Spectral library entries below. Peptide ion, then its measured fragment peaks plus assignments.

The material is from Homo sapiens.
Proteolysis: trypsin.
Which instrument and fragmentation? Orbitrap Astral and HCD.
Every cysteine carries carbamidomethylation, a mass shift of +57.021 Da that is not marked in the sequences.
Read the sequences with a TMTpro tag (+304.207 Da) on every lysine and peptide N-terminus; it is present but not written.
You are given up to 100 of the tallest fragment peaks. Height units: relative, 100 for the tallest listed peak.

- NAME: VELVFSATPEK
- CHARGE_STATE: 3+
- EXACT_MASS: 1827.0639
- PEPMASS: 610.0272
Peak m/z	Relative	label
110.0708	11
115.0869	8
119.0737	7
120.0803	86	imm(F)
159.0773	9
167.0818	9
186.1321	16
212.1051	7
213.0874	19
217.0969	40
233.1786	12
235.1074	15
244.0934	8
273.0861	11
305.2130	63	tag ion
314.6750	9
326.1702	24
328.1699	7
339.2094	12	y3^2+
341.2034	11
343.1089	9
380.1391	12
385.7191	16
388.2852	37
389.7350	8	y4^2+
399.2338	10
404.2823	8	b1
408.2057	10
416.2449	20	y5-H2O^2+
417.1740	7
424.2837	13
432.7193	9
446.2137	14
446.7818	14
450.3158	13
451.2643	8
451.3198	61	y1
481.2878	12
490.2938	12
509.3018	7
521.7592	9
531.3831	7
533.3209	26	b2
541.7959	16
546.3010	11
547.3395	14
549.9584	10
552.2607	8
562.3350	14
564.4006	7
565.3793	11
580.3609	11	y2
585.5805	16
606.7606	43
614.3645	19
618.4185	7	a3
627.3487	13
631.4066	15
634.4403	9
635.4434	10
638.3710	32
645.0259	19
646.4085	43	b3
655.8543	15
660.4033	17
676.4174	16
677.4110	72	y3
694.4242	7
697.1882	11
702.0149	20
704.4573	14
708.7450	34
717.4828	27	a4
717.9058	11
727.4523	13
740.4079	19
740.9189	14
744.5129	10
745.4730	100	b4
747.9482	32
760.4564	13	y4-H2O
763.4483	10
774.3701	7
777.4259	8
804.4586	24
838.4537	8
849.4981	19	y5
877.4871	7
885.4886	11
892.5383	7	b5
944.5582	11
961.5692	19	b6-H2O
974.6319	11
1013.5449	9
1040.2887	35
1059.0416	13
1082.5936	12
1153.5865	8
1251.5775	8
1417.7712	12
$$$$
Confidence in the match: very high